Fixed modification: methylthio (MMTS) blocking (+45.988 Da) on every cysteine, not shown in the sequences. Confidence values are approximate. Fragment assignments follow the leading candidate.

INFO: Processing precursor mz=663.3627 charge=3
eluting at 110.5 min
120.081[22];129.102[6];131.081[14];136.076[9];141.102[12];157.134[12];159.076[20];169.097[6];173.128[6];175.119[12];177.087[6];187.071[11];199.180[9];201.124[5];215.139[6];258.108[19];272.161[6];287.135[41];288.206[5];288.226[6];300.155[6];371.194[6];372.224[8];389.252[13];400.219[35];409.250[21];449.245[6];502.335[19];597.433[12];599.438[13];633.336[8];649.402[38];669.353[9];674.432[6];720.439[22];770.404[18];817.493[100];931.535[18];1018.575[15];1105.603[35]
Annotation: y_1 +R 175.119, y_2 +L 288.206, y_3 +T 389.252, y_4 +I 502.335, y_5 +F 649.402, y_6 +A 720.439, y_7 +P 817.493, y_7 2+ 409.250, y_8 +N 931.535, y_9 +S 1018.575, y_10 +S 1105.603, b_2 +SA 159.076, b_3 +Q 287.135, b_4 +L 400.219, b_8 770.404, y_3-NH3 372.224, a_2 131.081, int PA-CO 141.102, int PA 169.097, int IS-CO 173.128, int GE 187.071, int IS 201.124, int IT 215.139, int GEA 258.108, int AIS 272.161, int IGE 300.155, int IGEA 371.194, F immonium 120.081
Likeliest peptide: SAQLIGEAISSNPAFITLR (very strong, 99%)
PTMs: none | Molecular formula: C88H146N24O28 | Monoisotopic mass: 1987.0738 Da | Bond coverage: 14 of 18 | Precursor neutral mass: 1987.066 Da

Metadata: Taxonomy: Marchantia polymorpha. Digestion protease: trypsin. Instrument and fragmentation method: Orbitrap Exploris 480, HCD.